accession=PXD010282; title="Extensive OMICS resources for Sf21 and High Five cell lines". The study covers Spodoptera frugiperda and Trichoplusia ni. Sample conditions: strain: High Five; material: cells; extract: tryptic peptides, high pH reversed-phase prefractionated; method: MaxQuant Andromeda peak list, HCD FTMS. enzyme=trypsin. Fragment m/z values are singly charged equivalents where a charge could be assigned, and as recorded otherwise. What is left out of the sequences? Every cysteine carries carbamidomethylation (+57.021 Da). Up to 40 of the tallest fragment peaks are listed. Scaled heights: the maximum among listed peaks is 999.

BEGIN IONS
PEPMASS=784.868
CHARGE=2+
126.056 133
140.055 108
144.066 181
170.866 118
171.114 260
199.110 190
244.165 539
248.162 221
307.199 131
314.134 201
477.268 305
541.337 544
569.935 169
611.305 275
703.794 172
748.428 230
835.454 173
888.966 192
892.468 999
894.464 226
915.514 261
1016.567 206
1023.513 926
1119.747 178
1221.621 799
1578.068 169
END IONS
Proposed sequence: MTDPTMGSSALTQTK [0.99]
Modifications: none
Calculated mass: 1567.7222 Da
Bond coverage: 7 of 14
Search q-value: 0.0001
Measured neutral mass: 1567.721 Da
Order not shown by the fragments: M1-D3, P4-T5, S9-L11, T12-Q13, T14-K15
What each peak is: 171.114 is internal-PT-CO, 199.110 is internal-PT, 248.162 is y2, 314.134 is internal-TDP, 477.268 is y4, 611.305 is y12²⁺, 748.428 is y7, 835.454 is y8, 892.468 is y9, 1023.513 is y10, 1221.621 is y12